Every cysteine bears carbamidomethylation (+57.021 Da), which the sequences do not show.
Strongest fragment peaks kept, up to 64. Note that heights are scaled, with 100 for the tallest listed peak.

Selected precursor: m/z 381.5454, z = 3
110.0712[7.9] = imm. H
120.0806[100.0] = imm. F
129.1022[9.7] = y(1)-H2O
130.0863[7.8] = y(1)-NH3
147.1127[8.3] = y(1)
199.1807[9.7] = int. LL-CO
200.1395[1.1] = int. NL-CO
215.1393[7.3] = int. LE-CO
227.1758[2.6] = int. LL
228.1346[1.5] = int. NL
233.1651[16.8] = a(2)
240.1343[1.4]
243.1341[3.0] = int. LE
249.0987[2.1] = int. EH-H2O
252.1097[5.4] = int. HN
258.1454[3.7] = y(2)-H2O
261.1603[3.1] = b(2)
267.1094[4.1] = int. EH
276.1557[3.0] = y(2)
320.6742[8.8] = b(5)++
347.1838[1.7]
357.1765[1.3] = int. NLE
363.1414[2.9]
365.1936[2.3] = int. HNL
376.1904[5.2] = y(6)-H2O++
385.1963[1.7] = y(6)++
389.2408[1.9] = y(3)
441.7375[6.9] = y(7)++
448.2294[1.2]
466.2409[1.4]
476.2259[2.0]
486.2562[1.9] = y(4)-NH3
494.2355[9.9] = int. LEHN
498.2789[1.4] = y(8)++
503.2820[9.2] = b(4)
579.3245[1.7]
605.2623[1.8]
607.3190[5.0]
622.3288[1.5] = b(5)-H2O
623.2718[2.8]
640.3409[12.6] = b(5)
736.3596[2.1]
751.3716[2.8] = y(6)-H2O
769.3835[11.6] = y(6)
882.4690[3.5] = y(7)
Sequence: FLLEHNLEK 0.99
Modifications: none
Intensity explained: 92%
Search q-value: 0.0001
Protein: AMP-binding protein (GQ588_08045, A0A857DJP8)
Precursor neutral mass: 1141.614 Da
Order not shown by the fragments: none

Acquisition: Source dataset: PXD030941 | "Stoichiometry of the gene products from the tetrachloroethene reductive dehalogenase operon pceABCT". Taxonomy: Dehalobacter restrictus. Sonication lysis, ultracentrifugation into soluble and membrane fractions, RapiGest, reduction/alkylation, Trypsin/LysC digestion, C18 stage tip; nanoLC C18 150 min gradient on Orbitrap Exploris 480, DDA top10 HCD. The peptides result from digestion with trypsin. How were the spectra acquired? On Orbitrap Exploris 480, using HCD.